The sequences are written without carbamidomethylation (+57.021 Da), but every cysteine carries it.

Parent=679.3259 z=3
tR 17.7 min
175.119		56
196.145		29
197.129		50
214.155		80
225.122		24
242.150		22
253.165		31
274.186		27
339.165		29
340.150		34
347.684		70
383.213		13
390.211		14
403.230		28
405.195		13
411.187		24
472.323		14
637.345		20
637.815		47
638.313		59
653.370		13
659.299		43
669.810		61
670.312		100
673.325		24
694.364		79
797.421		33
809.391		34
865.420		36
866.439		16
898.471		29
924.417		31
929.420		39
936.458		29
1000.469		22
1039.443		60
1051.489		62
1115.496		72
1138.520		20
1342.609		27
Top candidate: IRPTNASGTVDDDGPHEVR, fairly confident
PTMs: none
Molecular formula: C83H134N28O32
Calculated monoisotopic mass: 2034.9719 Da
Cleavages seen: 11 of 18
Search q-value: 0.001
Observed mass: 2034.956 Da
Stretches of unproven order: I1-A6, S7-G8, P15-H16
Ions assigned: 175.119 y1 | 274.186 y2 | 403.230 y3 | 637.345 y5 | 694.364 y6 | 347.684 y6++ | 809.391 y7 | 405.195 y7++ | 924.417 y8 | 1039.443 y9 | 1138.520 y10 | 653.370 b6 | 797.421 b8 | 898.471 b9 | 1342.609 b13 | 339.165 y6-NH3++ | 253.165 b2-NH3 | 390.211 b8-H2O++ | 673.325 parent-H2O+++

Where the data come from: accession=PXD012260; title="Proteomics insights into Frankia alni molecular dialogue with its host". The biological source of the sample is Frankia alni ACN14a. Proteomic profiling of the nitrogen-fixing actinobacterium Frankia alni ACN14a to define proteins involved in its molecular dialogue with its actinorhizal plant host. Sample conditions: strain: ACN14a. Proteolysis was carried out with trypsin. Measurements were performed with Q Exactive as the instrument.